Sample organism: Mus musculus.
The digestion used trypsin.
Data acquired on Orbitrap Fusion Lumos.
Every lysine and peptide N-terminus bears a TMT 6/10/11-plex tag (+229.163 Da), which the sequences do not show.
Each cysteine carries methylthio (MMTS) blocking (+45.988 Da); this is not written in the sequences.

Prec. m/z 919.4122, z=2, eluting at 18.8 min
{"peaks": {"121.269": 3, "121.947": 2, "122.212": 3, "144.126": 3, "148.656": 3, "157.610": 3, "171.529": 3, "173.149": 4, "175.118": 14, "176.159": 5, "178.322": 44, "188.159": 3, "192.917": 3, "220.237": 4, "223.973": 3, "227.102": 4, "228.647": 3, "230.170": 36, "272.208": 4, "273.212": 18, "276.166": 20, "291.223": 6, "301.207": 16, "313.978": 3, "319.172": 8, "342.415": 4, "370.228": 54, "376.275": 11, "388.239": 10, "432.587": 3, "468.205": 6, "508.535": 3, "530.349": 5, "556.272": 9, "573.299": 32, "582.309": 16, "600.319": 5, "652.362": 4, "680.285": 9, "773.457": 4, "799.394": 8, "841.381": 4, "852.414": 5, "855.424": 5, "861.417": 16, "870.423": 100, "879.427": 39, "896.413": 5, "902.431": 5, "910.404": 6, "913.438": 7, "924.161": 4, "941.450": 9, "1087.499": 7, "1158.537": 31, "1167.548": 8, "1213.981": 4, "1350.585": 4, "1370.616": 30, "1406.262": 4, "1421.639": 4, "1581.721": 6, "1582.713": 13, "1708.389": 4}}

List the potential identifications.
AS[+79.9663]PDASSNPEPAETR 99%

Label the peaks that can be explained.
175.118: y1+
276.166: y2+
573.299: y5+
799.394: y7+
913.438: y8+
1087.499: y10+
1158.537: y11+
1370.616: y13+
301.207: b1+
468.205: b2+
680.285: b4+
556.272: y5-NH3+
896.413: y8-NH3+
370.228: b2-H3PO4+
582.309: b4-H3PO4+
941.450: b8-H3PO4+
1167.548: b10-H3PO4+
273.212: a1+
870.423: precursor-H3PO4++
910.404: precursor-H2O++
227.102: PE internal
230.170: tag ion

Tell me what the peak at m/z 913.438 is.
m/z: 913.438 | Ion: y8+ | Description: the last 8 residues (NPEPAETR), charge 1+

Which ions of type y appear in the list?
y1, y2, y5, y7, y8, y10, y11 and y13.

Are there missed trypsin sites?
The peptide contains none.